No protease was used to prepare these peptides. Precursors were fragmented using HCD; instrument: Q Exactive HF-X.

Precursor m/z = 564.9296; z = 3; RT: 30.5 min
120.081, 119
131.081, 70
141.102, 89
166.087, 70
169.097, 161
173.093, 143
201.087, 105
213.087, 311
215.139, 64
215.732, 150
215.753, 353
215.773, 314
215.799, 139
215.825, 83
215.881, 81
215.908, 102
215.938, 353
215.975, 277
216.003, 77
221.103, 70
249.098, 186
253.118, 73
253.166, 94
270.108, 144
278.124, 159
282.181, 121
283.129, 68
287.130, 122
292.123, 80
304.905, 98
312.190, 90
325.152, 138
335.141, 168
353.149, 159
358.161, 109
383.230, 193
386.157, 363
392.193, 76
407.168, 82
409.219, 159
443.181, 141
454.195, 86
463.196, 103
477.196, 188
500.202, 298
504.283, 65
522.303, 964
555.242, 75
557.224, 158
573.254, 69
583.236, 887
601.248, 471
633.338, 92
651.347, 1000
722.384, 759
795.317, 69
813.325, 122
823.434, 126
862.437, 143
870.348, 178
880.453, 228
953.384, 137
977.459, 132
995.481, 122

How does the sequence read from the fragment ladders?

The precursor at m/z 564.9296, charge 3+, has a neutral mass of 1691.767 Da.

y series, C-terminal residue first, counted from water plus a proton (19.018):
y1 166.087: +147.069 = F
y2 253.118: +87.031 = S
y3 409.219: +156.101 = R
y4 522.303: +113.084 = L/I
y5 651.347: +129.044 = E
y6 722.384: +71.037 = A
y7 823.434: +101.050 = T
y8 880.453: +57.019 = G
y9 995.481: +115.028 = D
MH+ exceeds the last y ion by 697.29, corresponding to residues not identified by this step

b-ion series, N-terminus onward, starting at 1.007 (a proton):
b2 249.098: +248.091 = tentatively M(+15.99) + T, order unknown
b3 386.157: +137.059 = H
b4 443.181: +57.024 = G
b5 500.202: +57.021 = G
b6 601.248: +101.046 = T
b8 813.325: +212.077 = tentatively D + P, order unknown
b9 870.348: +57.023 = G

Joining the ladders at b 601.248 and y 995.481: 97.05 = P

The steps fix [248.091 Da]HGGTPDGTAELRSF, where a mass stands for residues that they leave open. I and L are not distinguished.

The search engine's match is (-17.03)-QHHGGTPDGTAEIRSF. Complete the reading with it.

The gap of 248.091 is (-17.03)-QH, calculated 248.091.
Total: 1691.765 Da calculated, 1691.767 Da from the precursor.

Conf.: confident
Fragment assignments: {"F immonium": 120.081, "y1": 166.087, "int(TA)": 173.093, "int(AE)": 201.087, "b4-H2O++": 213.087, "a2": 221.103, "b2": 249.098, "y2": 253.118, "int(PDG)": 270.108, "b6-H2O++": 292.123, "a3": 358.161, "b3": 386.157, "y3-NH3": 392.193, "b8++": 407.168, "y3": 409.219, "b4": 443.181, "b10-H2O++": 477.196, "b5": 500.202, "y4": 522.303, "a6": 573.254, "b6-H2O": 583.236, "b6": 601.248, "y5-H2O": 633.338, "y5": 651.347, "y6": 722.384, "b8-H2O": 795.317, "b8": 813.325, "y7": 823.434, "y8-H2O": 862.437, "b9": 870.348, "y8": 880.453, "b10-H2O": 953.384, "y9": 995.481}